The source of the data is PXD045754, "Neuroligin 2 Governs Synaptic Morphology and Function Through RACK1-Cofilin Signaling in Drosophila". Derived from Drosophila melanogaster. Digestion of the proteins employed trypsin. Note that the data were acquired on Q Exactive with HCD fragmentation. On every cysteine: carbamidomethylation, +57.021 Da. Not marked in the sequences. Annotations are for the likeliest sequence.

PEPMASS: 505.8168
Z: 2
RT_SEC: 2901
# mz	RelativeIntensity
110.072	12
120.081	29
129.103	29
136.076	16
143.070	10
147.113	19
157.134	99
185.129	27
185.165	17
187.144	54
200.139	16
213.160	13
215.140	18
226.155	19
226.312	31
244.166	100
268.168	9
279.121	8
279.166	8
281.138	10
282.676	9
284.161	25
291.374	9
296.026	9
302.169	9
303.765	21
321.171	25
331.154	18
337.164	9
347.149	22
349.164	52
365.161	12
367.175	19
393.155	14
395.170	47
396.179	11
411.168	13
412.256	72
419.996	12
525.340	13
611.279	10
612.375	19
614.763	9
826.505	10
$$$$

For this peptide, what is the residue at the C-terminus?
Lysine, i.e. K.

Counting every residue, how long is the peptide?
A total of 10 residues.

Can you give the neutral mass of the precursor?
Take the m/z, subtract 1.00728, multiply what remains by 2, and you get 1009.619 Da.

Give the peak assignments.
147.113: y1 | 244.166: y2 | 412.256: y4 | 525.340: y5 | 612.375: y6 | 826.505: y8 | 185.129: b2 | 129.103: y1-H2O | 226.155: y2-H2O | 268.168: b3-H2O | 157.134: a2 | 284.161: int. TLS-H2O | 302.169: int. TLS

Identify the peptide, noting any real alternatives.
#1 AITLSIPAPK, 0.99

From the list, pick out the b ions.
b2.

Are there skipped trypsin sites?
Missed sites: 0.

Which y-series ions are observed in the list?
y1, y2, y4, y5, y6 and y8.